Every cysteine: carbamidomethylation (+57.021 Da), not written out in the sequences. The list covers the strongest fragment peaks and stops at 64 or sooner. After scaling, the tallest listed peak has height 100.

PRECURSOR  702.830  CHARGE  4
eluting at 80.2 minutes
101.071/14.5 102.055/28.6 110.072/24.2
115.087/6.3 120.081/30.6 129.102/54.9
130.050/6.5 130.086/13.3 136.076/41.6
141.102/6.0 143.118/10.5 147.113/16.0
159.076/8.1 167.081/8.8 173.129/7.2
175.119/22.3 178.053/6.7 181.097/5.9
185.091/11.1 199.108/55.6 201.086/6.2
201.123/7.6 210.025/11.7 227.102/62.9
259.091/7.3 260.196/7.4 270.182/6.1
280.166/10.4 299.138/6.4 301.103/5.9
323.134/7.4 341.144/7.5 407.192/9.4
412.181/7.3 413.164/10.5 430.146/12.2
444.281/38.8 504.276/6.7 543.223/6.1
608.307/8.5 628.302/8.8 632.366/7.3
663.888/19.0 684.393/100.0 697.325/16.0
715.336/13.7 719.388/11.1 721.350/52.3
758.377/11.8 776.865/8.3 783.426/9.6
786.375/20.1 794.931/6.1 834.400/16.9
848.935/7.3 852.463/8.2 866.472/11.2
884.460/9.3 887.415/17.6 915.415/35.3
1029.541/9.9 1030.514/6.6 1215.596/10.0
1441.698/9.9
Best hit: DRVAGESAEPEPEPEADYYAKEVTR
Estimated probability: 99%
Modifications: none | Calculated monoisotopic mass: 2807.2886 Da | Share of listed intensity explained: 35% | Bonds covered: 12 of 24 | Source protein: Transforming growth factor beta-1 proprotein (TGFB1, P01137) | Position in protein: 86-110 | Neutral mass: 2807.291 Da
Ions assigned: imm(E) (102.06), imm(Y) (136.08), y1 (175.12), int PEAD (413.16), y4 (504.28), y10²⁺ (608.31), b6 (628.30), y5 (632.37), b7-H2O (697.33), b7 (715.34), y12²⁺ (721.35), a8 (758.38), y13-H2O²⁺ (776.87), b8 (786.38), y14²⁺ (834.40), y7 (866.47), a9 (887.42), b9 (915.42), y8 (1029.54), y10 (1215.60), y12 (1441.70)

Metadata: Sample from Homo sapiens. Recorded for this sample: material: peripheral blood mononuclear cells; treatment: inflammatory stimulation plus dexamethasone; extract: cytoplasmic proteins. Proteins were digested with trypsin. Ion dissociation was performed by HCD.